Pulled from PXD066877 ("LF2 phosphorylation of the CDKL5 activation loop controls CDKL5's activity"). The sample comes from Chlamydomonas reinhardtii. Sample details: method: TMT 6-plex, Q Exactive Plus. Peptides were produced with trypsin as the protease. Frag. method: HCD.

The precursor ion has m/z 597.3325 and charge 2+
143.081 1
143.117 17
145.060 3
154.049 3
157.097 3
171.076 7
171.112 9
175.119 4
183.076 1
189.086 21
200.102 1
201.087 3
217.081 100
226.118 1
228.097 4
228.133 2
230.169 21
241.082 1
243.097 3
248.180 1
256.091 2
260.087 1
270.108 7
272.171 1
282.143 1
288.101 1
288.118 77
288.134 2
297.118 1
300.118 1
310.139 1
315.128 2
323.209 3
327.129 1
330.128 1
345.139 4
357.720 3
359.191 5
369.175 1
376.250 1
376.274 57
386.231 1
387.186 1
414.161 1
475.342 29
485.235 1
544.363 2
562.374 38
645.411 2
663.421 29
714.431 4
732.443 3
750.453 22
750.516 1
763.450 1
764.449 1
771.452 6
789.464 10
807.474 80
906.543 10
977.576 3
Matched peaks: [(143.117, "int. AV-CO"), (145.060, "int. GS"), (157.097, "int. VG"), (171.112, "int. AV"), (183.076, "int. EA-H2O"), (189.086, "a2"), (201.087, "int. EA"), (217.081, "b2"), (228.133, "int. AVG"), (230.169, "intact tag"), (270.108, "b3-H2O"), (288.118, "b3"), (359.191, "a4"), (369.175, "b4-H2O"), (376.274, "y1"), (387.186, "b4"), (475.342, "y2"), (544.363, "y3-H2O"), (562.374, "y3"), (645.411, "y4-H2O"), (663.421, "y4"), (732.443, "y5-H2O"), (750.453, "y5"), (789.464, "y6-H2O"), (807.474, "y6"), (906.543, "y7"), (977.576, "y8")]
Rank 1: SEAVGSTSVK[+229.1629]
ID confidence: high, 99%
Formula: C47[13C]4H89N12[15N]O19 | Precursor error: +0.2 ppm | Explained intensity: 89% | Cleavages seen: 8 of 9 | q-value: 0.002 | Protein: Uncharacterized protein (CHLRE_10g450450v5, A0A2K3DB52) | Taxon: Chlamydomonas reinhardtii | Precursor neutral mass: 1192.650 Da | Residues whose order the peaks leave open: S1-E2